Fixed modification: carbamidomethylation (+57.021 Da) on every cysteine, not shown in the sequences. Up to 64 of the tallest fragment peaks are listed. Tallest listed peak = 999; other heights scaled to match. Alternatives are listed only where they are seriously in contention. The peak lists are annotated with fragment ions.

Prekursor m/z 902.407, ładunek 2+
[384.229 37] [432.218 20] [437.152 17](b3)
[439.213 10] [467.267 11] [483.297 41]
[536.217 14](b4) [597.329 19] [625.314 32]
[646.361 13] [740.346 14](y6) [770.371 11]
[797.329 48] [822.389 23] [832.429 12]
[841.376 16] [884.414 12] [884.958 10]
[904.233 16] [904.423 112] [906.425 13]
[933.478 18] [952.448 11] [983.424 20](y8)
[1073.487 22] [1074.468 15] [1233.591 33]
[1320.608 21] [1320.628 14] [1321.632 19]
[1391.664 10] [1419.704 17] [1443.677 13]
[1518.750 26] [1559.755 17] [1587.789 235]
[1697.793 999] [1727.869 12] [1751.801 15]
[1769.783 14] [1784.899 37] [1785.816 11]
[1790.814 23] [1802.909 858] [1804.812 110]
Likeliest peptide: FCEVAK[hydroxyisobutyryl]ENGM[Oxidation]DVFR - 0.40
Observed mass: 1802.799 Da

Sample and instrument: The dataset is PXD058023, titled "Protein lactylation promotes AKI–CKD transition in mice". Sample organism: Mus musculus. The sample: material: kidney. The digest was prepared with trypsin. The spectra were recorded on timsTOF Pro. Processing: isotope clusters collapsed and converted to charge 1; other peaks left as measured.